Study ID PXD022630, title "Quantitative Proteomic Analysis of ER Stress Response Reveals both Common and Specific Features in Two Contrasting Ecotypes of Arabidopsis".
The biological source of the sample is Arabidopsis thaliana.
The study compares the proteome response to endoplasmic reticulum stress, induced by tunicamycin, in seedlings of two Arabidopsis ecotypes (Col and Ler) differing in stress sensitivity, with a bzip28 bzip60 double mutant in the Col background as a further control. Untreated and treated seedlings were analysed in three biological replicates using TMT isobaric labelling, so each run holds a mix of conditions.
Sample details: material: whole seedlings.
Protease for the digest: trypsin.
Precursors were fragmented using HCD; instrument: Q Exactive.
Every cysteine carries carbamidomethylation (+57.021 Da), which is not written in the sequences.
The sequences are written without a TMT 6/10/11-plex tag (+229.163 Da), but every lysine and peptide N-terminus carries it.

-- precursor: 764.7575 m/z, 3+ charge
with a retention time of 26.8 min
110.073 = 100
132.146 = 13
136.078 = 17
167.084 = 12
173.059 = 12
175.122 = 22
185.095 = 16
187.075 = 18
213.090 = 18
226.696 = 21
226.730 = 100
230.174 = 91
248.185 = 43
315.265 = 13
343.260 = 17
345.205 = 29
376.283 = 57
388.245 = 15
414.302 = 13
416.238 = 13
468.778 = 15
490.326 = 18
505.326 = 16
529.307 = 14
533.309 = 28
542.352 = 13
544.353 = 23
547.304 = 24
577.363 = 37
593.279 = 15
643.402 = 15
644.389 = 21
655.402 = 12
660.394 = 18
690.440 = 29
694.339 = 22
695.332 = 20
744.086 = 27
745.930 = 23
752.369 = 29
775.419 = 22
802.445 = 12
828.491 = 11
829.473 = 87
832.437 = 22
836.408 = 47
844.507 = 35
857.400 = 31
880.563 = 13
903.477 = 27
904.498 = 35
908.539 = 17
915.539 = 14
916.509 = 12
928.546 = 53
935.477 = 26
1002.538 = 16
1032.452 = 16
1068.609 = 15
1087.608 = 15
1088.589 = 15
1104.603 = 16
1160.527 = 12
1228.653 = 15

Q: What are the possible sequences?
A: LAGATADVHCYDVLSNK
Conf.: 99%
Competing matches: none close

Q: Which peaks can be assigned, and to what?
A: 376.283 y(1) | 490.326 y(2) | 577.363 y(3) | 690.440 y(4) | 343.260 b(1) | 414.302 b(2) | 542.352 b(4) | 643.402 b(5) | 829.473 b(7) | 928.546 b(8) | 533.309 b(9)++ | 752.369 b(12)++ | 315.265 a(1) | 110.073 imm H | 136.078 imm Y | 230.174 tag ion

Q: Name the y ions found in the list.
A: y1, y2, y3 and y4.